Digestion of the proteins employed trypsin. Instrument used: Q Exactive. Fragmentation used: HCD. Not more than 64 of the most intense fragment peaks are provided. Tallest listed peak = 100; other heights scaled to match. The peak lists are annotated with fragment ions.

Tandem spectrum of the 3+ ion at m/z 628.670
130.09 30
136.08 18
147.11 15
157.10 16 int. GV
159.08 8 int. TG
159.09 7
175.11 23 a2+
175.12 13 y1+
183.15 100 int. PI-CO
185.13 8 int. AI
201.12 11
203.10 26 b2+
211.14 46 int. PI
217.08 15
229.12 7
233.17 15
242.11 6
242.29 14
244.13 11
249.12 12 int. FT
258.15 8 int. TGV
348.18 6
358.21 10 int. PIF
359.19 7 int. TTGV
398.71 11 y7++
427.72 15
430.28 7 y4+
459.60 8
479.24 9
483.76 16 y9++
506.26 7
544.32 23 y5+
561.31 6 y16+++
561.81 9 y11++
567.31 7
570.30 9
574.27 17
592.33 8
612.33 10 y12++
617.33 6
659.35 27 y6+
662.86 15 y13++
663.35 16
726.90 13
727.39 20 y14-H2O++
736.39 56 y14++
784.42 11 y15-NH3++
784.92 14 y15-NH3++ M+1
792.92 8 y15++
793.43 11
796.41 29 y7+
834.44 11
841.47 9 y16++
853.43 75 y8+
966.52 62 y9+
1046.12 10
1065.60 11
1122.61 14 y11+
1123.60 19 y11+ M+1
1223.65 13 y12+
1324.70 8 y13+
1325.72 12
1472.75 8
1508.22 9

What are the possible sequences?
TTPIFTTGVIGHDNAIAR (99%)